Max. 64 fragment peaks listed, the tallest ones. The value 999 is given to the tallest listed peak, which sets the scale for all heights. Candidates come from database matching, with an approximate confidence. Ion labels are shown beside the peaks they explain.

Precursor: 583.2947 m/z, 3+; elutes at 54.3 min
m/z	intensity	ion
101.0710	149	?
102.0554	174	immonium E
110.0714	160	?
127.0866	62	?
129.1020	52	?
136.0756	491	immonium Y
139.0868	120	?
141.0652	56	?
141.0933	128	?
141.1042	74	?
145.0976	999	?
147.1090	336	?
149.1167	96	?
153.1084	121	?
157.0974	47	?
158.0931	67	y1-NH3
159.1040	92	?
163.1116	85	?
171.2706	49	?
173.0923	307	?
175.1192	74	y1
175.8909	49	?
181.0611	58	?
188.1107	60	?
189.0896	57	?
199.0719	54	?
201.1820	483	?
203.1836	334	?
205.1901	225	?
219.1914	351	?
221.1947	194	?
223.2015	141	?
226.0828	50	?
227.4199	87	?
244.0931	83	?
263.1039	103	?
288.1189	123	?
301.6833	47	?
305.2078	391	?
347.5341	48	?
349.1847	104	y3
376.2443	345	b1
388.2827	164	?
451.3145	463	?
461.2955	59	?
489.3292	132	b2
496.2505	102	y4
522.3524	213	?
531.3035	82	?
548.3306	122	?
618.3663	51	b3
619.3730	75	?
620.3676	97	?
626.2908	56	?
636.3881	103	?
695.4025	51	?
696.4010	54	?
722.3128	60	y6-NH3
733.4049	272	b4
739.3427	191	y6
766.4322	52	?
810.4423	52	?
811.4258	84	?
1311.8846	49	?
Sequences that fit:
* [iTRAQ8plex]-AIEDYINEFSSR - 99%
Modifications: an iTRAQ 8-plex tag on the N-terminus | Molecular formula: C70[13C]7H118N19[15N]O26 | Error: -6.2 ppm | Order not shown by the fragments: Y5-I6, N7-E8

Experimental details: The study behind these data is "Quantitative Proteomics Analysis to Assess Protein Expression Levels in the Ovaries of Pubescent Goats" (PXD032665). The sample originates from Capra hircus. Conditions of this sample: strain: Anhui white goat; material: ovary; itraq mix: prepubertal and pubertal ovaries. The digestion used trypsin. Instrument = Q Exactive HF.